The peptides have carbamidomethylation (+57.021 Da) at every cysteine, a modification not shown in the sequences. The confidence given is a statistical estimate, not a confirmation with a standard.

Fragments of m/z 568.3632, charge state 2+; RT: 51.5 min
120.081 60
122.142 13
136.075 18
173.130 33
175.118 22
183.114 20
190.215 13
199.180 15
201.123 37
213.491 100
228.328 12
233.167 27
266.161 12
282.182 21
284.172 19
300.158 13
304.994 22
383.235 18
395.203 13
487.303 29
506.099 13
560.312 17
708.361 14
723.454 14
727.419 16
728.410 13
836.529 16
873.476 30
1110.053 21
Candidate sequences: {"VTVLNLLVHK": 0.99}
Mods: none | Calculated monoisotopic mass: 1134.7125 Da | Intensity explained: 28% | Protein match: Large ribosomal subunit protein uL3 (rplC, P9WH87) | Organism: Mycobacterium tuberculosis | Observed mass: 1134.712 Da | Residues the ladder does not order: V1-T2, N5-L7, H9-K10
Fragment assignments:
120.081 60 ?
122.142 13 ?
136.075 18 ?
173.130 33 a2+
175.118 22 ?
183.114 20 b2-H2O+
190.215 13 ?
199.180 15 ?
201.123 37 b2+
213.491 100 ?
228.328 12 ?
233.167 27 ?
266.161 12 y2-H2O+
282.182 21 b3-H2O+
284.172 19 y2+
300.158 13 ?
304.994 22 ?
383.235 18 y3+
395.203 13 ?
487.303 29 ?
506.099 13 ?
560.312 17 ?
708.361 14 ?
723.454 14 y6+
727.419 16 ?
728.410 13 ?
836.529 16 y7+
873.476 30 ?
1110.053 21 ?

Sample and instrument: Sampled organism(s): Mycobacterium tuberculosis. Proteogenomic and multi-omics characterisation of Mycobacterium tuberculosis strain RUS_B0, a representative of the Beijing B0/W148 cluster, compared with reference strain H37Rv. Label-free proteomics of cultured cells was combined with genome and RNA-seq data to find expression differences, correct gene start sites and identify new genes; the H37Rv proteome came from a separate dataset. The sample: material: cells; medium: Middlebrook 7H9 with OADC; extract: whole-cell lysate, in-gel trypsin digest. Cleavage enzyme: trypsin. Instrument for these spectra: Q Exactive.